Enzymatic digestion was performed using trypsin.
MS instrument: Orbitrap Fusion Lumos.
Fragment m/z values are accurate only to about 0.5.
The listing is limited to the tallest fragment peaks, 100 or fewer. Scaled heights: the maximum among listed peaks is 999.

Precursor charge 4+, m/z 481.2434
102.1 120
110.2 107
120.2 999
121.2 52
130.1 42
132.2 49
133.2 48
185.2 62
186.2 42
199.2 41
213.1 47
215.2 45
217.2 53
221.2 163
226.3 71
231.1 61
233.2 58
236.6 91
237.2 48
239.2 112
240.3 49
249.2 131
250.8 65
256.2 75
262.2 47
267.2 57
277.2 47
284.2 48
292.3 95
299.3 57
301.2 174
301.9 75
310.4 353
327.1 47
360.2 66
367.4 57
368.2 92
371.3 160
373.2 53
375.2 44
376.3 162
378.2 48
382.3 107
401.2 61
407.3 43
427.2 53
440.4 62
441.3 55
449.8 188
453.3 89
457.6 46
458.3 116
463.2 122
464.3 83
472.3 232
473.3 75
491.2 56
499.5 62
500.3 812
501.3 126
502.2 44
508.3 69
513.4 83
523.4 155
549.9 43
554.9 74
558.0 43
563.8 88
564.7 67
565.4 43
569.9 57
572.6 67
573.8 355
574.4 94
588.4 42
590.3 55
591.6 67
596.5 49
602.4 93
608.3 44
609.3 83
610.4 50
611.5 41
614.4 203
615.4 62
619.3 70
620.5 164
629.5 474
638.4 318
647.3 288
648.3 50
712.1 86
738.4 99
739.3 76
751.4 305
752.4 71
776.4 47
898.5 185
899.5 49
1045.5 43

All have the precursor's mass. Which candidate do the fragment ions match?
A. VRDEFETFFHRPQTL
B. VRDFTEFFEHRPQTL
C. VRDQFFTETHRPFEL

Best fit: A
The counts of b and y ions that match are 22 for A, 17 for B and 15 for C.

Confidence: 99%
Peak identities: 132.2 = y(1), 233.2 = y(2), 458.3 = y(4), 614.4 = y(5), 751.4 = y(6), 376.3 = y(6)^2+, 898.5 = y(7), 449.8 = y(7)^2+, 1045.5 = y(8), 523.4 = y(8)^2+, 573.8 = y(9)^2+, 638.4 = y(10)^2+, 712.1 = y(11)^2+, 256.2 = b(2), 371.3 = b(3), 500.3 = b(4), 647.3 = b(5), 215.2 = y(2)-H2O, 629.5 = y(10)-H2O^2+, 239.2 = b(2)-NH3, 472.3 = a(4), 110.2 = H immonium, 120.2 = F immonium, 501.3 = b(4) isotope, 615.4 = y(5) isotope, 648.3 = b(5) isotope, 752.4 = y(6) isotope, 899.5 = y(7) isotope